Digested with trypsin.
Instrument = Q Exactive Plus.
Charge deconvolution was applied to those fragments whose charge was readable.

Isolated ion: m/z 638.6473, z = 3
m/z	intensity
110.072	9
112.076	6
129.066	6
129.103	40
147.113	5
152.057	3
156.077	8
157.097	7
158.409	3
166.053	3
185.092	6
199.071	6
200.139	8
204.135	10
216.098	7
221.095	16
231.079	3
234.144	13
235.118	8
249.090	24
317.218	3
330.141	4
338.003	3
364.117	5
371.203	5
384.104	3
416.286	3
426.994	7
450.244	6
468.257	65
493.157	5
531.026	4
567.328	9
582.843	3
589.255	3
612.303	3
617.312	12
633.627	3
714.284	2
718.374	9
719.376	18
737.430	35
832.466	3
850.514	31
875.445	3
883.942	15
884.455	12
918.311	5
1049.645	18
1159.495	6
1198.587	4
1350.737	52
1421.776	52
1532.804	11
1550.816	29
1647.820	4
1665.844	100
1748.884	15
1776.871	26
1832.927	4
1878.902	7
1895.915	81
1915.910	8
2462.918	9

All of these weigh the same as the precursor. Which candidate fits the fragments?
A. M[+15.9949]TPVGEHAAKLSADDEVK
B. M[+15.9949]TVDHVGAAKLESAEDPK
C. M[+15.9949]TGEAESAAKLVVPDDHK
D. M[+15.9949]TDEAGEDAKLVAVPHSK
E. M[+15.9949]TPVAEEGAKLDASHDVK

Candidate D. Matched b and y ions stand at 4 for A, 4 for B, 4 for C, 18 for D and 5 for E.

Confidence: 0.99
Peaks accounted for:
- 147.113: y1
- 234.144: y2
- 371.203: y3
- 468.257: y4
- 567.328: y5
- 737.430: y7
- 850.514: y8
- 1049.645: y10
- 582.843: y11 2+
- 1350.737: y13
- 1421.776: y14
- 1550.816: y15
- 1665.844: y16
- 883.942: y17 2+
- 249.090: b2
- 364.117: b3
- 493.157: b4
- 589.255: b11 2+
- 129.103: y1-H2O
- 450.244: y4-H2O
- 1532.804: y15-H2O
- 1647.820: y16-H2O
- 1748.884: y17-H2O
- 185.092: b2-CH4SO
- 231.079: b2-H2O
- 918.311: b9-H2O
- 1159.495: b11-H2O
- 221.095: a2
- 617.312: parent-CH4SO 3+
- 129.066: internal AG
- 200.139: internal AK
- 235.118: internal PH
- 110.072: imm. H